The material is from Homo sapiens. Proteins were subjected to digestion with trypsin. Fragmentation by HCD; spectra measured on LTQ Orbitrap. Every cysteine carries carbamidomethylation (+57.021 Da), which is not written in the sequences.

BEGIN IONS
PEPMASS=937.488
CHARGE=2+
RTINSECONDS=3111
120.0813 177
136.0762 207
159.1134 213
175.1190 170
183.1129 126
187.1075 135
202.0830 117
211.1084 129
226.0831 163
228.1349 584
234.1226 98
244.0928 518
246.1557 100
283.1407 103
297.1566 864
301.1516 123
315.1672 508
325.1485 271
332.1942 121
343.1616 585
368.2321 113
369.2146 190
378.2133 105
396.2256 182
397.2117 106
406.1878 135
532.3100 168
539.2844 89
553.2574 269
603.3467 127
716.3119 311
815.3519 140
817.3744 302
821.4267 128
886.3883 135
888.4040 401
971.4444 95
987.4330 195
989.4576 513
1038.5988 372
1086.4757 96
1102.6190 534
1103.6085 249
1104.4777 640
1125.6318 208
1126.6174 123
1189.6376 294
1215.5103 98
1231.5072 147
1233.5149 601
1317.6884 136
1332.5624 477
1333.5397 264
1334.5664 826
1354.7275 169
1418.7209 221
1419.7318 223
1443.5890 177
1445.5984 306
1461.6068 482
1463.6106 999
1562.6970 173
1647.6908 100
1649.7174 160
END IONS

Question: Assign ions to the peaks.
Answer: 226.0831 is b2-H2O+, 244.0928 is b2+, 315.1672 is a3+, 325.1485 is b3-H2O+, 332.1942 is y3+, 343.1616 is b3+, 532.3100 is y5+, 539.2844 is b5-H2O+, 603.3467 is y6+, 821.4267 is y8+, 1038.5988 is y11-CH4SO+, 1125.6318 is y12-CH4SO+, 1189.6376 is y12+, 1317.6884 is y13+, 1354.7275 is y14-CH4SO+, 1418.7209 is y14+, 1419.7318 is y14+ isotope

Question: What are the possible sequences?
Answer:
- ENVLTQSPAIM[Oxidation]AASLGQK [secure, 99%]

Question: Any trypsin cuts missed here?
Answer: Count: 0.

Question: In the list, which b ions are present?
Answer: b2 and b3.

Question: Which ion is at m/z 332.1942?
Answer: At m/z 332.1942: y3+, corresponding to the last 3 residues (GQK), charge 1+.